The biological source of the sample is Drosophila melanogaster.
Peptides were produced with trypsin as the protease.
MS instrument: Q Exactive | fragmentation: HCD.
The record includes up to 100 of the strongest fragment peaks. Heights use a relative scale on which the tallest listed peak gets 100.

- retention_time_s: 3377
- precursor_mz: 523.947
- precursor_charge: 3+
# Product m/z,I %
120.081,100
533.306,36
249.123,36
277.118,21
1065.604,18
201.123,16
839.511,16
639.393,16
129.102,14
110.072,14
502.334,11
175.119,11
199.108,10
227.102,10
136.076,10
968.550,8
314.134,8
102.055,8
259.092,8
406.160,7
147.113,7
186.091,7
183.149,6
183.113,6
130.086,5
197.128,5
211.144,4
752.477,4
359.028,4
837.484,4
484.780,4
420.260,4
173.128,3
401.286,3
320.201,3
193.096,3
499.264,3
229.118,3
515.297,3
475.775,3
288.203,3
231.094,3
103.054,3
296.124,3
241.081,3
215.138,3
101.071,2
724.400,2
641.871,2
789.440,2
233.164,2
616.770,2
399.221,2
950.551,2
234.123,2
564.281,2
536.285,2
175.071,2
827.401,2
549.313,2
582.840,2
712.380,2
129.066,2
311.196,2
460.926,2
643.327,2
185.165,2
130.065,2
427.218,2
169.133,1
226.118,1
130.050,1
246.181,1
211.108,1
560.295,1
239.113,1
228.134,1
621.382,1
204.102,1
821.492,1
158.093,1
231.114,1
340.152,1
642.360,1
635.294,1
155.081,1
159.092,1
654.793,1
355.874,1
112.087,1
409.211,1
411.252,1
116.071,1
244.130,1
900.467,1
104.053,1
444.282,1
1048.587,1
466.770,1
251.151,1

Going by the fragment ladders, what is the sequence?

For precursor m/z 523.947 and charge 3+: neutral mass 1568.819 Da.

y ladder (C-terminus first), start = water + proton (19.018):
y1 175.119: +156.101 = R
y2 288.203: +113.084 = L/I
y3 401.286: +113.083 = L/I
y4 502.334: +101.048 = T
y5 639.393: +137.059 = H
y6 752.477: +113.084 = L/I
y7 839.511: +87.034 = S
y8 968.550: +129.039 = E
y9 1065.604: +97.054 = P
Delta (MH+ - last y): 504.22 = a gap (residues unknown)

b series read N-terminus first; origin at a proton (1.007):
b2 277.118: +276.111 = tentatively E + F, order unknown
b3 406.160: +129.042 = E

Between the cleavages of b 406.160 and y 1065.604, by the precursor mass: 99.07 = V

Sequence with mass gaps: [gap 276.111]EVPESLHTLLR. L = Leu or Ile.

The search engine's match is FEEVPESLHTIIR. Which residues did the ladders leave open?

276.111 = FE (calculated 276.111)
The peptide's calculated mass is 1568.820 Da.

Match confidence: almost certain
Ions assigned: [(175.119, "y1"), (288.203, "y2"), (401.286, "y3"), (502.334, "y4"), (639.393, "y5"), (320.201, "y5^2+"), (752.477, "y6"), (839.511, "y7"), (420.260, "y7^2+"), (968.550, "y8"), (484.780, "y8^2+"), (1065.604, "y9"), (533.306, "y9^2+"), (582.840, "y10^2+"), (277.118, "b2"), (406.160, "b3"), (158.093, "y1-17"), (621.382, "y5-18"), (311.196, "y5-18^2+"), (821.492, "y7-18"), (411.252, "y7-18^2+"), (475.775, "y8-18^2+"), (1048.587, "y9-17"), (249.123, "a2"), (169.133, "internal VP-28"), (173.128, "internal SL-28"), (183.113, "internal SL-18"), (197.128, "internal VP"), (199.108, "internal PE-28"), (201.123, "internal SL"), (211.108, "internal EV-18"), (215.138, "internal TI"), (227.102, "internal PE"), (229.118, "internal EV"), (239.113, "internal HT"), (241.081, "internal EE-18"), (251.151, "internal LH"), (259.092, "internal EE"), (296.124, "internal PES-18"), (314.134, "internal PES"), (427.218, "internal PESL"), (564.281, "internal PESLH"), (102.055, "imm. E"), (110.072, "imm. H"), (112.087, "imm. R-17"), (120.081, "imm. F")]